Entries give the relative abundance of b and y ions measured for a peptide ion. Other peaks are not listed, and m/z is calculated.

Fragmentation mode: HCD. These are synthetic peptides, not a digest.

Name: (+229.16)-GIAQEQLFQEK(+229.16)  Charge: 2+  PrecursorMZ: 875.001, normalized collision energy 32
287.192 48 b1
376.276 100 y1
400.276 81 b2
471.313 63 b3
505.318 56 y2
599.371 55 b4
633.377 63 y3
728.414 69 b5
780.445 81 y4
856.473 89 b6
893.529 51 y5
969.557 76 b7
1021.588 44 y6
1116.625 48 b8
1150.631 39 y7
1244.684 37 b9
1278.689 28 y8
1349.726 51 y9
1373.726 38 b10
1462.810 9 y10

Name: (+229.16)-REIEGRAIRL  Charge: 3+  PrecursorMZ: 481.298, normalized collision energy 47
132.102 39 y1
193.639 78 b1^2
258.161 65 b2^2
288.203 100 y2
314.703 9 b3^2
343.227 78 y6^2
379.224 35 b4^2
386.271 78 b1
401.287 43 y3
407.748 96 y7^2
472.324 100 y4
485.785 30 b6^2
515.314 52 b2
521.304 22 b7^2
528.812 22 y9^2
628.398 17 b3
757.441 26 b4
814.462 30 b5

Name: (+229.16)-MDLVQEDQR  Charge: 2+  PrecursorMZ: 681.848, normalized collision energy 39
175.119 14 y1
303.178 100 y2
361.211 7 b1
418.204 5 y3
476.238 35 b2
589.322 25 b3
675.306 2 y5
688.390 19 b4
774.374 3 y6
816.449 10 b5
887.458 13 y7
945.491 6 b6
1002.485 5 y8
1060.518 22 b7
1188.577 1 b8

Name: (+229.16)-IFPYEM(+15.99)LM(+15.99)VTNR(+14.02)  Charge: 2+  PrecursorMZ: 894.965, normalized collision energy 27
189.135 13 y1
303.178 3 y2
343.254 87 b1
404.225 4 y3
490.323 100 b2
503.294 4 y4
650.329 6 y5
723.841 20 y11^2
750.439 5 b4
879.481 14 b5
910.448 6 y7
1039.491 4 y8
1139.601 4 b7
1299.607 38 y10
1385.705 4 b9
1446.676 28 y11

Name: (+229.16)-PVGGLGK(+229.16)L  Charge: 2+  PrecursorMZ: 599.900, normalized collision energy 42
132.102 5 y1
327.223 12 b1
426.291 62 b2
483.313 33 b3
489.360 22 y2
534.352 14 b7^2
540.334 52 b4
546.381 68 y3
653.418 40 b5
659.465 22 y4
710.440 20 b6
716.487 32 y5
773.508 100 y6
872.577 29 y7

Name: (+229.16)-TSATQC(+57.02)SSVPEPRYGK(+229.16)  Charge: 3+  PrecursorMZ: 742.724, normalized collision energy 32
331.218 10 b1
376.276 2 y1
418.250 5 b2
425.261 100 y5^2
433.297 4 y2
489.287 6 b3
538.309 12 y7^2
587.843 4 y8^2
590.335 7 b4
596.361 7 y3
631.359 3 y9^2
674.875 4 y10^2
718.393 12 b5
754.890 7 y11^2
815.906 3 b13^2
818.919 6 y12^2
849.514 8 y5
869.443 10 y13^2
878.424 4 b6
897.438 1 b14^2
904.962 7 y14^2
948.478 19 y15^2
965.456 4 b7
1052.488 10 b8
1075.610 15 y7
1151.556 14 b9
1174.678 1 y8
1377.652 16 b11
1508.773 1 y11